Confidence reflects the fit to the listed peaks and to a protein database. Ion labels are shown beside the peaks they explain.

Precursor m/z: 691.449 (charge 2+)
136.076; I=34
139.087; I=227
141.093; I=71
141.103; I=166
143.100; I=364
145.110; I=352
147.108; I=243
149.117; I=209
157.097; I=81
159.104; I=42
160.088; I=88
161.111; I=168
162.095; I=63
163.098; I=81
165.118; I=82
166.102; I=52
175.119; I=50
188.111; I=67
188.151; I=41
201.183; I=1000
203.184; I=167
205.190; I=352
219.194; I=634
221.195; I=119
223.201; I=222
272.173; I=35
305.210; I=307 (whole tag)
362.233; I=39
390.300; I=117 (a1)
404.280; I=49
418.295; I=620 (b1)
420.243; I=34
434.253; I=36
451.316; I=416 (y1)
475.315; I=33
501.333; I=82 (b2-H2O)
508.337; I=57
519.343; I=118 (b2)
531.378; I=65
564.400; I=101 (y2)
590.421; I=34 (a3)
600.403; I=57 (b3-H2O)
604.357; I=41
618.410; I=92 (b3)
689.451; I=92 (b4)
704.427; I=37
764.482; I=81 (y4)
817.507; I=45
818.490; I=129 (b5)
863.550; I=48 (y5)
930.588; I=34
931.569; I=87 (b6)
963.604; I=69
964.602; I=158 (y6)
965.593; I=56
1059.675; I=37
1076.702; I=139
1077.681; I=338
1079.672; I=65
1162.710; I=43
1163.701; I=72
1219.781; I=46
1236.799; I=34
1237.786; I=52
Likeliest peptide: [+304.2054]-LTVAELK[+304.2054]
Probability: 99%
Alternative assignments: none
Formula: C49[13C]14H112N14[15N]2O17 | Monoisotopic mass: 1380.8802 Da | Share of listed intensity explained: 28% | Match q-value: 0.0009 | Order taken from the database: none

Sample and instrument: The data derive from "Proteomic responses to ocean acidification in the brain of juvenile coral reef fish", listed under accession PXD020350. The origin of the sample is Acanthochromis polyacanthus. Sample details: material: whole brain; time: juvenile, 5 weeks old; extract: protein, tryptic peptides, SCX fractionated; mixed channels: control and elevated CO2 (short-term, long-term, inter-generational) for sensitive and tolerant parental phenotypes. Digested with trypsin. Mass spectrometer used: Q Exactive HF.